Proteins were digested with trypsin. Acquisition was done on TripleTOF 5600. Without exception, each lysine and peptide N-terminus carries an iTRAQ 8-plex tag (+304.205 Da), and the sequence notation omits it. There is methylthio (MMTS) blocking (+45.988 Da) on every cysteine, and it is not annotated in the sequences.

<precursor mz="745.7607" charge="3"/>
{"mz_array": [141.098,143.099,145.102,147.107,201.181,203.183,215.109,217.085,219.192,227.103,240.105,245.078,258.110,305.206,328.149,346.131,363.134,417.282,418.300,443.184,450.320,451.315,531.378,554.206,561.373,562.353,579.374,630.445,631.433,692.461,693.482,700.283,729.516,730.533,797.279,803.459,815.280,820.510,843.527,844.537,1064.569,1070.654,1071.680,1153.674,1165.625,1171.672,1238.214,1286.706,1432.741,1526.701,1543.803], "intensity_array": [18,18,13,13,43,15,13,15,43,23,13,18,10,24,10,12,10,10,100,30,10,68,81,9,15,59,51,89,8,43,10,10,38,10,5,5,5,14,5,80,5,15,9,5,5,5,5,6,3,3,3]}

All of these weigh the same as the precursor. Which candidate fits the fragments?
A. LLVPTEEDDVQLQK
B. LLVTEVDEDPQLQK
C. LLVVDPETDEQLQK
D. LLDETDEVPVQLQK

C, i.e. LLVVDPETDEQLQK. b and y ions matched: 8 for A, 8 for B, 15 for C and 7 for D.

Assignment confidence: firm, 99%
Peak assignments:
227.103	internal-PE
328.149	internal-PET
418.300	b1
451.315	y1
531.378	b2
562.353	y2-NH3
579.374	y2
630.445	b3
692.461	y3
729.516	b4
820.510	y4
844.537	b5
1064.569	y6
1070.654	b7
1153.674	b8-H2O
1165.625	y7
1171.672	b8
1286.706	b9
1543.803	b11